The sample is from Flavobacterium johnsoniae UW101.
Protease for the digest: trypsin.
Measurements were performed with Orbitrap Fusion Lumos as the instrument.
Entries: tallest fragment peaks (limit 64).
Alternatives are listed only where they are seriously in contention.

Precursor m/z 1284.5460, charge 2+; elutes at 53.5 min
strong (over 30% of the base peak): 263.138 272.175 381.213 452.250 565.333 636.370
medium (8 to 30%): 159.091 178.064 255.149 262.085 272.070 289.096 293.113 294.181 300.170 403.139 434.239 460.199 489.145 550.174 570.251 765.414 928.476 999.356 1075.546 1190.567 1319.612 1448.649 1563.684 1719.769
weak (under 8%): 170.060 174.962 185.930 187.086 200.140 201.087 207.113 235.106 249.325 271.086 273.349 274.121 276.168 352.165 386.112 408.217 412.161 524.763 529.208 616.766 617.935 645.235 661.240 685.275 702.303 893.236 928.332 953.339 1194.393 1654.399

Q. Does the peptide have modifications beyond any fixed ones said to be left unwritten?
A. Yes, it has carbamidomethylation on C3 and oxidation on M6.

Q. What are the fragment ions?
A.
mz,ion
452.250,y4
272.175,a2
381.213,y3
565.333,y5
636.370,y6
1563.684,y13
765.414,y7
289.096,internal C(cam)Q
403.139,internal C(cam)QN
1719.769,y15
928.476,y8
1075.546,y9
294.181,y2
1190.567,y10
300.170,b2
460.199,b3
1319.612,y11
1448.649,y12
550.174,internal C(cam)QNM(ox)
159.091,immonium W
434.239,y4-H2O
293.113,internal YE
262.085,internal NM(ox)
570.251,b4-H2O
489.145,internal DEED
685.275,b5-NH3
702.303,b5
235.106,internal SF
276.168,y2-H2O
201.087,internal EA
207.113,internal SF-CO
274.121,internal IC(cam)

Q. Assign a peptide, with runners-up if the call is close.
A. WIC(cam)QNM(ox)GVDEEDFYEAIASFK
Est. probability: 90%

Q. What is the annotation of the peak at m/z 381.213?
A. That's y3 at m/z 381.213, in other words the last 3 residues (SFK), charge 1+.

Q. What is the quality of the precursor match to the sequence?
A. The theoretical m/z is 1284.5565, which gives an error of -8.2 ppm.

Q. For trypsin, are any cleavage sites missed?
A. None present.

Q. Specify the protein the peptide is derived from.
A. Cytoplasmic peptidoglycan synthetase domain protein (Fjoh_0414, A5FMW6), residues 282 to 302.